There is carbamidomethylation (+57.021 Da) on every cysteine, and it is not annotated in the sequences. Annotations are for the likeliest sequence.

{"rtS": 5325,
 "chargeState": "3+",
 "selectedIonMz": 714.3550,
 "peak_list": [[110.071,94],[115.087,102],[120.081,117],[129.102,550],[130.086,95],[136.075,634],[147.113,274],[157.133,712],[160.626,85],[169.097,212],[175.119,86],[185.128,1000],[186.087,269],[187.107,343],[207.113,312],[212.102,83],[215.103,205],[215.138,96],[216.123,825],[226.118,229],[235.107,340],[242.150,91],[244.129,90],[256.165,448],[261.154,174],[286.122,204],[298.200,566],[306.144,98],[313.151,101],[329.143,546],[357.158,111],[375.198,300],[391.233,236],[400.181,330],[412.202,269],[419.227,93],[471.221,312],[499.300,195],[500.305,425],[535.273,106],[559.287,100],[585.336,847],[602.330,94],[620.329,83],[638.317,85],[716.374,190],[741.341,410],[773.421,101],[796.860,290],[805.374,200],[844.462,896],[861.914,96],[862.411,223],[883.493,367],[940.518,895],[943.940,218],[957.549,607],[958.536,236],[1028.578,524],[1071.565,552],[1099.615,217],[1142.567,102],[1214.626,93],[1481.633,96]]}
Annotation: 147.113: y1 +K | 261.154: y2 +N | 375.198: y3 +N | 585.336: y5 +PI | 716.374: y6 +M | 844.462: y7 +K | 741.341: y12^2+ | 805.374: y13^2+ +Q | 861.914: y14^2+ +L | 185.128: b2 +IA | 256.165: b3 +A | 419.227: b4 +Y | 129.102: y1-H2O | 130.086: y1-NH3 | 244.129: y2-NH3 | 796.860: y13-NH3^2+ | 157.133: a2 | 391.233: a4 | 306.144: int AAY | 120.081: F immonium | 136.075: Y immonium
Peptide call: IAAYLQSDQFCKMPINNK (confidence 99%)
Modifications: only the fixed ones
Elemental formula: C94H149N25O28S2
Theoretical neutral mass: 2140.0445 Da
Precursor error: -0.6 ppm
Share of listed intensity explained: 41%
Cleavages seen: 11 of 17
Protein's organism: Homo sapiens
Stretches of unproven order: I1-A2, S7-C11, P14-I15

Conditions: Sample: Homo sapiens. Conditions of this sample: material: ejaculated spermatozoa. Proteolytic enzyme: trypsin. The technique used to fragment the peptides was HCD.